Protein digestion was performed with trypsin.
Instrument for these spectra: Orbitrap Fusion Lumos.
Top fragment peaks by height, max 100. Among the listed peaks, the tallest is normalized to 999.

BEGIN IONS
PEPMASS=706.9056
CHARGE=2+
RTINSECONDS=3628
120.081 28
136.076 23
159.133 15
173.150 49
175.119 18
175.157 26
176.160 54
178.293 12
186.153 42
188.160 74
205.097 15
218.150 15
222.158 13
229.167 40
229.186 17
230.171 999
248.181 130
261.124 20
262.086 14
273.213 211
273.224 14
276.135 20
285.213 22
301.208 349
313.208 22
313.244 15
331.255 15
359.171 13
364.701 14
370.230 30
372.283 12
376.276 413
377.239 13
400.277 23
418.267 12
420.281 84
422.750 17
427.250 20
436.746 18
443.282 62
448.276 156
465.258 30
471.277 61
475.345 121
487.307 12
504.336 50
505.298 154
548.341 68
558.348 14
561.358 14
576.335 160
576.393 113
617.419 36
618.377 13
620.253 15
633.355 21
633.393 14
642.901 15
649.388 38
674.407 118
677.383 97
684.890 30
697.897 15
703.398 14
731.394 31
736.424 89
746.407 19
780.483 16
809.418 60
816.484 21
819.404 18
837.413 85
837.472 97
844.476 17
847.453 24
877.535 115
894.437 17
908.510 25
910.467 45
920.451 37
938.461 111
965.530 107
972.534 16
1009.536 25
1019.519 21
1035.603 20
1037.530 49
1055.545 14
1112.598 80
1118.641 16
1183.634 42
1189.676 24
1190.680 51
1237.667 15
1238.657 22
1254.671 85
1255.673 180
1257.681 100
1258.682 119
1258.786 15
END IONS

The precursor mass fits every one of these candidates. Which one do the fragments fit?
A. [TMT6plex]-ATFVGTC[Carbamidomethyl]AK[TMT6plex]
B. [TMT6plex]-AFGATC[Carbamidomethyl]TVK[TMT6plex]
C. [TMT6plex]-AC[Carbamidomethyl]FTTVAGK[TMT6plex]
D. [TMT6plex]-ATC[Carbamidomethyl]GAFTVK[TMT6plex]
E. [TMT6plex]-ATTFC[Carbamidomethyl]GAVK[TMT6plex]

Candidate B: [TMT6plex]-AFGATC[Carbamidomethyl]TVK[TMT6plex]. b and y ions matched to peaks: 4 for A, 16 for B, 5 for C, 8 for D and 6 for E.

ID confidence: firm, 99%
Peaks accounted for:
120.081,imm(F)
205.097,internal FG
230.171,tag ion
262.086,internal TC[Carbamidomethyl]
273.213,a1
276.135,internal FGA
301.208,b1
376.276,y1
420.281,a2
448.276,b2
475.345,y2
505.298,b3
548.341,a4
576.335,b4
576.393,y3
649.388,a5
677.383,b5
697.897,precursor-18^2
736.424,y4
809.418,a6
819.404,b6-18
837.413,b6
837.472,y5
908.510,y6
910.467,a7
920.451,b7-18
938.461,b7
965.530,y7
1009.536,a8
1019.519,b8-18
1037.530,b8
1112.598,y8